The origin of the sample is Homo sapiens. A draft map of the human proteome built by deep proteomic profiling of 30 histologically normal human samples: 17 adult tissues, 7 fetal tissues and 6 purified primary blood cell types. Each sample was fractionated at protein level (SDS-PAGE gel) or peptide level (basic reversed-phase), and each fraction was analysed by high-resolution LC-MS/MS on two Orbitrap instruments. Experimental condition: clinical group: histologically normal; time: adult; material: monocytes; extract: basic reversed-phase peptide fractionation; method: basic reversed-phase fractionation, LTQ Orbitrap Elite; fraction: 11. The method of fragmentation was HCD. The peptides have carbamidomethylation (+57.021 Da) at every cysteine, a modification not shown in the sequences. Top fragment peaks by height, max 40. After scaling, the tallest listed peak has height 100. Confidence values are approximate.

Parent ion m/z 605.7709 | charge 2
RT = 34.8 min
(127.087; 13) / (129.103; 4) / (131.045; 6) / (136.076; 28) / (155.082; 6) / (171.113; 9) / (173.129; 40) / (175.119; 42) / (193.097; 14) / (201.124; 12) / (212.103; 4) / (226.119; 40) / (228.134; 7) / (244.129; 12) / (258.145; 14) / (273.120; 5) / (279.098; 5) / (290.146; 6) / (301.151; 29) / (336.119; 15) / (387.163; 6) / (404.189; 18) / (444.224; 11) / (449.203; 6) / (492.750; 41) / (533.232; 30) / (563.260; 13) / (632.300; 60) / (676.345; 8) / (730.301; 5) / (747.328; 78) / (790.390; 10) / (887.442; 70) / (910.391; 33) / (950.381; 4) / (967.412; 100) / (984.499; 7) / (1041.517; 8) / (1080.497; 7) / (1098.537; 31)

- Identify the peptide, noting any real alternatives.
  (carb)-SLGYDVENDR
ID confidence: high, 99%
Not ruled out: none found

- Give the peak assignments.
  b1 = 131.045; immonium Y = 136.076; internal LG = 171.113; y1 = 175.119; b2-H2O = 226.119; b2 = 244.129; y2-NH3 = 273.120; internal YD = 279.098; y2 = 290.146; b3 = 301.151; internal GYD = 336.119; y3-NH3 = 387.163; y3 = 404.189; internal LGYD = 449.203; y4 = 533.232; y5 = 632.300; y6-NH3 = 730.301; y6 = 747.328; y7 = 910.391; y8-NH3 = 950.381; y8 = 967.412; y9 = 1080.497

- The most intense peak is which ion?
  The signal at m/z 967.412 is annotated y8: the last 8 residues (GYDVENDR), charge 1+.

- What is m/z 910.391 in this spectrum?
  m/z 910.391 is y7: the last 7 residues (YDVENDR), charge 1+.

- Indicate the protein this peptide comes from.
  Alpha-actinin-4 (ACTN4, O43707), residues 796 to 805.